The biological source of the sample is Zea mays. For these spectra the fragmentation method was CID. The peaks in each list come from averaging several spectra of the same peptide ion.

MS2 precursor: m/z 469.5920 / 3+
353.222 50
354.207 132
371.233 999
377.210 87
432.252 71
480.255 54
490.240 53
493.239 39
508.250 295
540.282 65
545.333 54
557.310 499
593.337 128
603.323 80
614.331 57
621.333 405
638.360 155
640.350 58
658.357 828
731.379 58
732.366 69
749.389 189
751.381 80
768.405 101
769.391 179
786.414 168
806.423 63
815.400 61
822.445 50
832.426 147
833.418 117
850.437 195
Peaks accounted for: 371.233 = y3; 557.310 = y4; 658.357 = y5; 786.414 = y6; 377.210 = b3; 508.250 = b4; 621.333 = b5; 749.389 = b6; 850.437 = b7; 353.222 = y3-H2O; 354.207 = y3-NH3; 540.282 = y4-NH3; 640.350 = y5-H2O; 768.405 = y6-H2O; 769.391 = y6-NH3; 490.240 = b4-H2O; 603.323 = b5-H2O; 731.379 = b6-H2O; 732.366 = b6-NH3; 832.426 = b7-H2O; 833.418 = b7-NH3; 480.255 = a4; 593.337 = a5; 822.445 = a7; 493.239 = FTML internal
Possible identities:
#1 KFTMLQTWPVR [99%]
Bonds covered: 6 of 10
Taxon: Zea mays
Order taken from the database: K1-T3, P9-R11